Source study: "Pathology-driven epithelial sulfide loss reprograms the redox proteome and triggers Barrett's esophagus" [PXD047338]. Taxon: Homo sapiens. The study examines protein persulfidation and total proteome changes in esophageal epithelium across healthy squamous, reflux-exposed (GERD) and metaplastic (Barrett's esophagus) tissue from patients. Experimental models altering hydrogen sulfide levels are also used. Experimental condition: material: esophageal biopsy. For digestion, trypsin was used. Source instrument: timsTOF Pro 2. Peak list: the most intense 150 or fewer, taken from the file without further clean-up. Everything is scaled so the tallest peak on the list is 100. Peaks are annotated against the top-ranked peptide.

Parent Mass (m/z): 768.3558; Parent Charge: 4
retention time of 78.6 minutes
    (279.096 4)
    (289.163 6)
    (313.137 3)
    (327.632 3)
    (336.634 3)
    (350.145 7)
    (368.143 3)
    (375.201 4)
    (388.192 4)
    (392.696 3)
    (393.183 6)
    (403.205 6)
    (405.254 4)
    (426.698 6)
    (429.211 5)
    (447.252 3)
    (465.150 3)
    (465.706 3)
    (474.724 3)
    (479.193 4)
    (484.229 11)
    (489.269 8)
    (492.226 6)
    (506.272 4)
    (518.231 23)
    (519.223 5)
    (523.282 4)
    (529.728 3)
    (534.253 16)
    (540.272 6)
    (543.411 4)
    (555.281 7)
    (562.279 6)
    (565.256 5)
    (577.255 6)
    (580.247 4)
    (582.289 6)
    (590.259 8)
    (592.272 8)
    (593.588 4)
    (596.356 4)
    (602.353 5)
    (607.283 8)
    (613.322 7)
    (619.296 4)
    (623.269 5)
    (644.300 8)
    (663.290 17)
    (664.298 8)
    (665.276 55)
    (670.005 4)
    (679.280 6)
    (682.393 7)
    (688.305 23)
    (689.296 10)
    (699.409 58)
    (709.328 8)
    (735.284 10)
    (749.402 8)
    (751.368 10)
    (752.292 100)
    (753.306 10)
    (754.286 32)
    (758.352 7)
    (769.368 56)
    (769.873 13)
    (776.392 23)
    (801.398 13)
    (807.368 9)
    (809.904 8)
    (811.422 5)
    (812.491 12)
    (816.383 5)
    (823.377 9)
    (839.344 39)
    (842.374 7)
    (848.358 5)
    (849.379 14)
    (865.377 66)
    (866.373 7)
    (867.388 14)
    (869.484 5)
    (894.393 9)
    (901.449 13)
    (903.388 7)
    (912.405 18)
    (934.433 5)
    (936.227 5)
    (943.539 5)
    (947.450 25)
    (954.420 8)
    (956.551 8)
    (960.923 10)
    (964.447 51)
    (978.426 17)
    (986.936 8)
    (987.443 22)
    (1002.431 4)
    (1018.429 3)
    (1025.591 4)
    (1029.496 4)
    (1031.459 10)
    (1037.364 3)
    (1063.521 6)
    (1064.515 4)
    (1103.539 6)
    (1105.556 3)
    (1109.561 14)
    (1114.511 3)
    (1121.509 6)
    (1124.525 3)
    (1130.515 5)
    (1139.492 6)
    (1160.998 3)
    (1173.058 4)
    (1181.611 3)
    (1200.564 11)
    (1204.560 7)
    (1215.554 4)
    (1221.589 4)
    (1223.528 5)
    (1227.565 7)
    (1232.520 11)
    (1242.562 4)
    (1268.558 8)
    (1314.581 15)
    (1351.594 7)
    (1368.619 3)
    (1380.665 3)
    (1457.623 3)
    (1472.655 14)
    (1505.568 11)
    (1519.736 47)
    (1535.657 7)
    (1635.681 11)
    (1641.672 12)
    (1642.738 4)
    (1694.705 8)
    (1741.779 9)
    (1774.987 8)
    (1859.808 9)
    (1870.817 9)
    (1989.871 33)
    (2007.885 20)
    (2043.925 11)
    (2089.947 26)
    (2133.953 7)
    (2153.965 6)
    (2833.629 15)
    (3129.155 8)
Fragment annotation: 289.163 -> y(2)+, 403.205 -> y(3)+, 518.231 -> y(4)+, 665.276 -> y(5)+, 752.292 -> y(6)+, 865.377 -> y(7)+, 964.447 -> y(8)+, 1063.521 -> y(9)+, 1204.560 -> y(21)++, 534.253 -> b(5)+, 663.290 -> b(6)+, 776.392 -> b(7)+, 960.923 -> b(17)++, 2007.885 -> b(18)+, 1103.539 -> b(20)++, 735.284 -> y(6)-NH3+, 368.143 -> y(6)-NH3++, 848.358 -> y(7)-NH3+, 1031.459 -> y(18)-H2O++, 1139.492 -> y(20)-NH3++, 1989.871 -> b(18)-H2O+, 2089.947 -> b(19)-NH3+, 1268.558 -> b(23)-NH3++, 664.298 -> b(6)+ 13C, 866.373 -> y(7)+ 13C, 1064.515 -> y(9)+ 13C
Assignment: ALYDAELSQM[Oxidation]QTHISDTSVVLSM[Oxidation]DNNR
Probability: 90%
Elemental formula: C126H204N36O49S2 | Theoretical neutral mass: 3069.4019 Da | Precursor mass error: -2.5 ppm | Matched intensity: 33% | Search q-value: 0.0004 | Measured neutral mass: 3069.394 Da